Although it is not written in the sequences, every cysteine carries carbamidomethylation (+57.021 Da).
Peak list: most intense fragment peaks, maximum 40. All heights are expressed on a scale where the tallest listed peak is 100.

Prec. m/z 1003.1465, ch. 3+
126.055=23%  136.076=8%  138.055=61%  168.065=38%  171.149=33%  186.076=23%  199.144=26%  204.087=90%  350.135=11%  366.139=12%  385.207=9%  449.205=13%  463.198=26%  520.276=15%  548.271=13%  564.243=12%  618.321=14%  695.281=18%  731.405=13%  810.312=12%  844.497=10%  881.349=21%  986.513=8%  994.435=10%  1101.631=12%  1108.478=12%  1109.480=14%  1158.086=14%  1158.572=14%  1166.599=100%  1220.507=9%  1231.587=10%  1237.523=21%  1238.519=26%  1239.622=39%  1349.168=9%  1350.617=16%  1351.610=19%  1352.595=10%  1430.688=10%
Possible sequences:
  NRN[Glycan:HexNAc2Hex2Fuc1]ISVNDDGSILITSPTGR with an M+2 precursor (90%)
Modifications: an N-glycan of composition HexNAc2Hex2Fuc1 on N3
Theoretical neutral mass: 3004.4096 Da
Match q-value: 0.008
Precursor neutral mass: 3006.418 Da (M+2 peak)
Assignments: 1166.60 -> Y1(2+); 204.09 -> HexNAc; 138.06 -> HexNAc fragment; 1239.62 -> Y1+Fuc(2+); 168.07 -> HexNAc-2H2O; 186.08 -> HexNAc-H2O; 618.32 -> y6; 731.41 -> y7; 1101.63 -> y11; 366.14 -> HexHexNAc; 844.50 -> y8; 1349.17 -> Y3(2+)

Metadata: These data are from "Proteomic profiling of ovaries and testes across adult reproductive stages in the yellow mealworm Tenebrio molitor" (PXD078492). Species of origin: Tenebrio molitor. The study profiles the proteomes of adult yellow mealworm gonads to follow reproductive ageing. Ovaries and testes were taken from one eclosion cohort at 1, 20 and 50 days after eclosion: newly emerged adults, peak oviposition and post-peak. Sample conditions: material: ovary; time: 1 days post-eclosion. Protease used: trypsin. How were the spectra acquired? On Q Exactive HF, using HCD.